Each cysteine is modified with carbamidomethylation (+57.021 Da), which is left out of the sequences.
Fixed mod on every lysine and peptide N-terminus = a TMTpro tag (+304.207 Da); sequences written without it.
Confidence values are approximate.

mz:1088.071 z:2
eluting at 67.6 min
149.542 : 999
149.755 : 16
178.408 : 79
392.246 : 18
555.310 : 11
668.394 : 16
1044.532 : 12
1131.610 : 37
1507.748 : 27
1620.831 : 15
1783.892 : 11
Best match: SYLGGFDSSSNVLAGQLR (weak)
Observed mass: 2174.127 Da
Marked peaks:
1131.61: y11
1507.75: y15
392.25: b1
668.39: b3
1620.83: y16
1044.53: b7
1783.89: y17
555.31: b2

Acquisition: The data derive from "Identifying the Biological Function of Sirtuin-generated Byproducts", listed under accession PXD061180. organism=Homo sapiens. Digest: trypsin. Instrument: Orbitrap Fusion Lumos (fragmentation by HCD).